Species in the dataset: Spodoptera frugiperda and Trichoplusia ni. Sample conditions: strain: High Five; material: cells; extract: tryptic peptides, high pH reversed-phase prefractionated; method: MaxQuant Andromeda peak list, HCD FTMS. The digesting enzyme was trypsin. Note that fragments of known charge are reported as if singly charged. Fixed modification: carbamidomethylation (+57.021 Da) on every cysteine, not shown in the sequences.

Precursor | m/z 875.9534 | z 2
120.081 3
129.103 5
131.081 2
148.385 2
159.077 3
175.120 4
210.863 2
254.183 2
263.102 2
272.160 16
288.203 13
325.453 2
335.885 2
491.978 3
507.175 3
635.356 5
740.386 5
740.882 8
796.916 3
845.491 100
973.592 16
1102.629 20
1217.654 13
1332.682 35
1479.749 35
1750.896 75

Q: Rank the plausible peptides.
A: SAIFDDEKPIFAEIR (0.99)

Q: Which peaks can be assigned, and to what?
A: 845.491 is y7; 1750.896 is precursor; 1479.749 is y12; 1332.682 is y11; 1102.629 is y9; 973.592 is y8; 272.160 is b3; 1217.654 is y10; 288.203 is y2; 740.882 is y12(2+)+i; 635.356 is y5; 740.386 is y12(2+); 175.120 is y1; 507.175 is int. FDDE; 120.081 is imm(F); 159.077 is b2; 796.916 is y13(2+); 263.102 is int. FD; 131.081 is a2

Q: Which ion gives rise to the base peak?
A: Ion: y7. m/z: 845.491. Corresponds to the last 7 residues (PIFAEIR), charge 1+.